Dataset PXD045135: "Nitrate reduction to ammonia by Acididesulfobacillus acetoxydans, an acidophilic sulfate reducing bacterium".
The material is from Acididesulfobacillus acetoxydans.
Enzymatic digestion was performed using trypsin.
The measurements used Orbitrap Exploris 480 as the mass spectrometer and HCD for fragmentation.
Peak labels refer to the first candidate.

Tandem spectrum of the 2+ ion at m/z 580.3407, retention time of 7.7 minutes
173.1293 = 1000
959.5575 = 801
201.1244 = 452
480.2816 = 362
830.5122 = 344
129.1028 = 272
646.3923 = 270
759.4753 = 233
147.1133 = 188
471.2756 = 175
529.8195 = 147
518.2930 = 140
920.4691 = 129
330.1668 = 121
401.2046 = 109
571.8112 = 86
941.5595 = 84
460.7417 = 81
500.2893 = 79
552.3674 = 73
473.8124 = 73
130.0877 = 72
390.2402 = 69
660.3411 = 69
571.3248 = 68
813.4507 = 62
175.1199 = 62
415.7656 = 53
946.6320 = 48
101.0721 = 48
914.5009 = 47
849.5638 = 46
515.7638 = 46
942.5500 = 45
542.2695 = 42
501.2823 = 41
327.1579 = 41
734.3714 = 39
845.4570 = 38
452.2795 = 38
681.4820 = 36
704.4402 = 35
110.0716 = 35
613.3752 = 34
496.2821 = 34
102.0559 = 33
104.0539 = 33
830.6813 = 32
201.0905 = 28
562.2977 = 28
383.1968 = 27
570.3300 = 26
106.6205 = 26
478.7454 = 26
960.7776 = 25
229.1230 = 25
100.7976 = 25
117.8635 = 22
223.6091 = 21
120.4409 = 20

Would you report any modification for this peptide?
No modification to report.

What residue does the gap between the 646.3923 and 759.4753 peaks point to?
The observed gap, 113.0830, agrees with the residue mass of leucine or isoleucine (L/I), 113.0841.

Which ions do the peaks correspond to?
imm Q: 101.0721
imm E: 102.0559
y1-H2O+: 129.1028
y1-NH3+: 130.0877
y1+: 147.1133
a2+: 173.1293
b2+: 201.1244
b3+: 330.1668
b4-H2O+: 383.1968
y4+: 390.2402
b4+: 401.2046
y9-H2O++: 471.2756
y9++: 480.2816
b5-H2O+: 496.2821
y5-H2O+: 500.2893
y5+: 518.2930
y10++: 529.8195
y6+: 646.3923
y7+: 759.4753
y8+: 830.5122
b9+: 914.5009
y9+: 959.5575

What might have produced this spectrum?
TVEALKQSGVK
How sure: firm